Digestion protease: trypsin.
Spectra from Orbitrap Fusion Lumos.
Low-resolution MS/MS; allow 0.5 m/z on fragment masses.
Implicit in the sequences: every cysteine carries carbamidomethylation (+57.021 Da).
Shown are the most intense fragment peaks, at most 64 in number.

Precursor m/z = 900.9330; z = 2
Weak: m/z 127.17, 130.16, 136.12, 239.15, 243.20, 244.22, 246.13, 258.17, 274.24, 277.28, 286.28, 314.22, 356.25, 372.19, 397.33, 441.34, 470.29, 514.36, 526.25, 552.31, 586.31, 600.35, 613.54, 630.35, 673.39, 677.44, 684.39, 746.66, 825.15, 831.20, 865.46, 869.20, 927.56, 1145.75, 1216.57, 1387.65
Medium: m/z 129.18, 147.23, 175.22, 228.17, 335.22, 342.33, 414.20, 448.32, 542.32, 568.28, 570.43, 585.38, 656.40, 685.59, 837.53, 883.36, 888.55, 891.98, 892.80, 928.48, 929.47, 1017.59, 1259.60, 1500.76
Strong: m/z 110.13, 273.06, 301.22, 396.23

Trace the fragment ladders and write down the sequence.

Given a precursor m/z of 900.9330 and a charge of 2+, the neutral mass equals 1799.851 Da.

y ions: C-terminus first, starting mass water plus a proton (19.018):
y1 175.22: +156.20 = R
y2 335.22: +160.00 = C(+57.02)
y3 448.32: +113.10 = L/I
y4 585.38: +137.06 = H
y5 684.39: +99.01 = V
y7 888.55: +204.16 = a gap (could be F + G, or G + M(+15.99), in either order)
y8 1017.59: +129.04 = E
y9 1145.75: +128.16 = K/Q
y10 1259.60: +113.85 = N
y11 1387.65: +128.05 = K/Q
y12 1500.76: +113.11 = L/I
Intact peptide (MH+) less the final y ion: 300.10 = a gap (could be H + Y, or N + W, in either order)

Series: b; read from: N-terminus; start: a proton (1.007):
b2 301.22: +300.21 = a gap (could be H + Y, or N + W, in either order)
b3 414.20: +112.98 = L/I
b4 542.32: +128.12 = K/Q
b5 656.40: +114.08 = N
b 1216.57: +560.17 = unidentified residues

What the steps support is [gap 300.21]L(K/Q)N(K/Q)E[gap 204.16]VHLCR; they leave the rest open. Mass does not tell L from I, so L stands for either.

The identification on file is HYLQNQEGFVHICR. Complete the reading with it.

The gap of 300.21 is HY, calculated 300.122.
The gap of 204.16 is GF, calculated 204.090.
Whole peptide: calculated 1799.853 Da, measured 1799.851.

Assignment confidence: near certain, 99%
Ion assignments: Imm-Y = 136.12, y1 = 175.22, a2 = 273.06, b2 = 301.22, y2 = 335.22, b3-H2O = 396.23, b3-H2O+i = 397.33, b3 = 414.20, y3 = 448.32, a4 = 514.36, b4 = 542.32, y4-NH3 = 568.28, y4 = 585.38, y4+i = 586.31, y10²⁺ = 630.35, b5 = 656.40, b11²⁺ = 677.44, y5 = 684.39, y11-H2O²⁺ = 685.59, y7 = 888.55, p-H2O²⁺ = 891.98, y8 = 1017.59, y9 = 1145.75, b10 = 1216.57, y10 = 1259.60, y11 = 1387.65, y12 = 1500.76